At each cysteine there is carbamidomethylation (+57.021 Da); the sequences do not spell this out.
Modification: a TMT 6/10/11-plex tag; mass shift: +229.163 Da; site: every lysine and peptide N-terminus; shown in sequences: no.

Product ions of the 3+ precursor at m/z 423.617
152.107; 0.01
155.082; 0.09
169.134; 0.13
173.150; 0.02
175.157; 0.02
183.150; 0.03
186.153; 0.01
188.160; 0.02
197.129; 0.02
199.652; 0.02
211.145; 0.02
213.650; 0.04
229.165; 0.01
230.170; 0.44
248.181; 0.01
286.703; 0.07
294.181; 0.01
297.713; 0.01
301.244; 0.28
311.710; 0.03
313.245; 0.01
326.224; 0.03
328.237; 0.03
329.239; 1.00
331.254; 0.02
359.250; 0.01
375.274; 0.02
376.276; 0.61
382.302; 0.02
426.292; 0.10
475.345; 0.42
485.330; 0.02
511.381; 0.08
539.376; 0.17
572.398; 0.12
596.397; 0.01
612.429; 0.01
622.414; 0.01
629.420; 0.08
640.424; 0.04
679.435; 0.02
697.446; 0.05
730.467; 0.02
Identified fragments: internal-GP (155.082); internal-PV-CO (169.134); internal-PL-CO (183.150); internal-PV (197.129); internal-PL (211.145); whole tag (230.170); y3(2+) (286.703); a1 (301.244); b1 (329.239); y1-NH3 (359.250); y1 (376.276); b2 (426.292); y2 (475.345); a3 (511.381); b3 (539.376); y3 (572.398); a4 (612.429); b4-H2O (622.414); y4 (629.420); b4 (640.424); b5-H2O (679.435); b5 (697.446); y5 (730.467)
Candidates: {"VPLTGPVK": "very strong, 99%"}
PTMs: only the fixed ones
Theoretical neutral mass: 1267.8270 Da
Backbone bonds with an ion: 7 of 7
From protein: Sarcoplasmic/endoplasmic reticulum calcium ATPase 1 (Atp2a1, Q8R429)
Protein's organism: Mus musculus
Neutral mass: 1267.829 Da
Order not shown by the fragments: none

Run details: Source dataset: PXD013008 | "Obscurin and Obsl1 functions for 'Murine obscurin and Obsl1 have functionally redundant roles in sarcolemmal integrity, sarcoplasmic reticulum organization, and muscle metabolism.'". Derived from Mus musculus. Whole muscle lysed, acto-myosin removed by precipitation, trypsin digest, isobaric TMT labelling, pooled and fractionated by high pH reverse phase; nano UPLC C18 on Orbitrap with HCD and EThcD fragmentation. Conditions of this sample: run type: fraction series; material: soleus muscle. Peptides were generated by digestion with trypsin. Acquisition: HCD on LTQ Orbitrap Elite.